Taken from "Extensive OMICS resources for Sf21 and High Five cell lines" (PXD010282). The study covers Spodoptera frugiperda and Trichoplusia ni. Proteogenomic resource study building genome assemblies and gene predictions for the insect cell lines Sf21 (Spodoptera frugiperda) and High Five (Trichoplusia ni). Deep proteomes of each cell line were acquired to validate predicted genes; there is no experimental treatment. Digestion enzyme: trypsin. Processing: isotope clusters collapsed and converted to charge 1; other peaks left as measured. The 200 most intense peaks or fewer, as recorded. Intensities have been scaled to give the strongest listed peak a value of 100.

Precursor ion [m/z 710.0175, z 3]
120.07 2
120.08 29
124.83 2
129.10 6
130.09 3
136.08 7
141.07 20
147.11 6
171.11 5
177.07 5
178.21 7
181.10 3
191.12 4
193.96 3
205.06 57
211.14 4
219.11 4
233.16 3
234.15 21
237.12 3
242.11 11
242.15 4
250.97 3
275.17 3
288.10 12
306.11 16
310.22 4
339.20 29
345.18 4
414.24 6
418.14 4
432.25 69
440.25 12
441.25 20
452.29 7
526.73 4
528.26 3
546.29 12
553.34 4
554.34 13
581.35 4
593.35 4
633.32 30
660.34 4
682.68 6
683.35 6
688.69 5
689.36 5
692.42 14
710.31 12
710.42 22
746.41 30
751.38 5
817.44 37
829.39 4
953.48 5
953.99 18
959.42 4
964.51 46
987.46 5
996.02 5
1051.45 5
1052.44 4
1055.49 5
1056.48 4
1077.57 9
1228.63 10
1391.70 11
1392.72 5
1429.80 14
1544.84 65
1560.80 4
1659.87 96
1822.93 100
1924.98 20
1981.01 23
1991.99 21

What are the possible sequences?
M(+15.99)GTYN(+0.98)DRPVIFALSNPTSK (95%)

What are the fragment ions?
y1 at 147.11; y2 at 234.15; y4 at 432.25; y5 at 546.29; y6 at 633.32; y7 at 746.41; y8 at 817.44; y9 at 964.51; y13 at 1429.80; y14 at 1544.84; y15 at 1659.87; y16 at 1822.93; y18 at 1981.01; b2 at 205.06; b3 at 306.11; b9 at 1051.45; y1-H2O at 129.10; y1-NH3 at 130.09; y4-H2O at 414.24; y17-NH3++ at 953.99; b2-CH4SO at 141.07; b3-CH4SO at 242.11; b3-H2O at 288.10; a2 at 177.07; parent-CH4SO+++ at 688.69; FA-CO internal at 191.12; FA internal at 219.11; imm. F at 120.08; imm. Y at 136.08

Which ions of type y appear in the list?
y1, y2, y4, y5, y6, y7, y8, y9, y13, y14, y15, y16 and y18.

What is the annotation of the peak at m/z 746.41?
The ion observed at m/z 746.41 is y7. It represents the last 7 residues (LSNPTSK), charge 1+.

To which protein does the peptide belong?
Malic enzyme (LOC113492630, A0A7E5VCH9, Trichoplusia ni), residues 456 to 474.